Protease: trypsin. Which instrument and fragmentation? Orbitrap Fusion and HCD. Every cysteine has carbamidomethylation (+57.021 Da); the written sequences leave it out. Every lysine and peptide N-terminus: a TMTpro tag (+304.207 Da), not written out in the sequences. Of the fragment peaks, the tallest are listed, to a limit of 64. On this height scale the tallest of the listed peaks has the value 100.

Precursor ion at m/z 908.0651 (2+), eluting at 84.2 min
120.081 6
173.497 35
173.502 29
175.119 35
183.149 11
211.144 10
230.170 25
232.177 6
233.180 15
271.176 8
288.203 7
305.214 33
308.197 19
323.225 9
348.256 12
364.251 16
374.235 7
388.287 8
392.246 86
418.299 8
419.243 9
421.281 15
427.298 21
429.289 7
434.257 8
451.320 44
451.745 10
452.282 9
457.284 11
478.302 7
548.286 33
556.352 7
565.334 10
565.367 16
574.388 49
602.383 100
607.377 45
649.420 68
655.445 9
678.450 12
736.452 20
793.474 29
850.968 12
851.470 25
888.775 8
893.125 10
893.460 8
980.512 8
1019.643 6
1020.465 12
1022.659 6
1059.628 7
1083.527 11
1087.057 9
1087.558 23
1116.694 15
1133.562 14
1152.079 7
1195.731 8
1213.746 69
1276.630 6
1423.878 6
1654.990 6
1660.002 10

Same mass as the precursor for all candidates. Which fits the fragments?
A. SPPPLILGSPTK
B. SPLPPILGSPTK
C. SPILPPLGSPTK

SPLPPILGSPTK, choice B.

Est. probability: 0.99
Peak assignments: 602.383 [b3]; 392.246 [b1]; 1213.746 [y9]; 649.420 [y3]; 574.388 [a3]; 607.377 [y9++]; 451.320 [y1]; 305.214 [whole tag]; 793.474 [y5]; 736.452 [y4]; 308.197 [internal PLP]; 364.251 [a1]; 421.281 [internal LPPI]; 1116.694 [y8]; 183.149 [internal PL-CO]; 565.334 [internal PPILGS]; 211.144 [internal PL]; 1195.731 [y9-H2O]; 478.302 [internal PPILG]; 1022.659 [b7]; 1019.643 [y7]; 1423.878 [y11]